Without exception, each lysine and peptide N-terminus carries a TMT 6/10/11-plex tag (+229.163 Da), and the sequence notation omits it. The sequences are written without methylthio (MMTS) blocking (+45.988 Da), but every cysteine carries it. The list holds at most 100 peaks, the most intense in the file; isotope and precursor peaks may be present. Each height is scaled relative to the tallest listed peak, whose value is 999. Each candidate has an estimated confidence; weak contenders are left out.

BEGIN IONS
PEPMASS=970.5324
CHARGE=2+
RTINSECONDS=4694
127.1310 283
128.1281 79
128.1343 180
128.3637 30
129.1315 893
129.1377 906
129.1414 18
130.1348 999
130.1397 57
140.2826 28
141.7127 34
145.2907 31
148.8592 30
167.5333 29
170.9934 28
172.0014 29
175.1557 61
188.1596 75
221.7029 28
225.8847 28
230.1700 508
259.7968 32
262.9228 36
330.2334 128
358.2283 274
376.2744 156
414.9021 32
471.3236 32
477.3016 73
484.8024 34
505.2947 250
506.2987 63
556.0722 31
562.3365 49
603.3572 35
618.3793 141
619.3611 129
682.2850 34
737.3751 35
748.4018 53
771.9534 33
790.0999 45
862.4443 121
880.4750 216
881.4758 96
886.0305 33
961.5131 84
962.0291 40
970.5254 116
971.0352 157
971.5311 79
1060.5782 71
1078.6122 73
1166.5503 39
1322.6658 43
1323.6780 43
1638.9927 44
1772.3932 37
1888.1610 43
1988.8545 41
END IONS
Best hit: QFIFDVVNEGGEK
Est. probability: 0.99
Mods: only the fixed ones
Chemical formula: C83[13C]8H140N18[15N]2O26
Mass error: +2.4 ppm
Intensity explained: 85%
Bond coverage: 10 of 12
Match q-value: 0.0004
Peak identities: reporter ion = 127.1310, reporter ion = 128.1281, reporter ion = 128.1343, reporter ion = 129.1315, reporter ion = 129.1377, reporter ion = 129.1414, reporter ion = 130.1348, reporter ion = 130.1397, tag ion = 230.1700, a1 = 330.2334, b1 = 358.2283, y1 = 376.2744, a2 = 477.3016, b2 = 505.2947, b2 13C = 506.2987, y3 = 562.3365, b3 = 618.3793, y4 = 619.3611, y5 = 748.4018, y6 = 862.4443, b5 = 880.4750, b5 13C = 881.4758, y7 = 961.5131, prec^2 = 970.5254, prec^2 13C = 971.0352, prec^2 13C2 = 971.5311, y8 = 1060.5782, b7 = 1078.6122, y10 = 1322.6658, y10 13C = 1323.6780

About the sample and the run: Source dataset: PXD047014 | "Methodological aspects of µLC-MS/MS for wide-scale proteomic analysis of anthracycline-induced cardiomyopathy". The sample was sourced from Oryctolagus cuniculus. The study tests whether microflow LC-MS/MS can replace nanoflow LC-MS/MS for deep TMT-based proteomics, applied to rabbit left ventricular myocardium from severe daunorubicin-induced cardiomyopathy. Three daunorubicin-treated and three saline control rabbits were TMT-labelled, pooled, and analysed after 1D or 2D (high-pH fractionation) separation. Proteins were proteolysed with trypsin. Instrument: Q Exactive (fragmentation by HCD).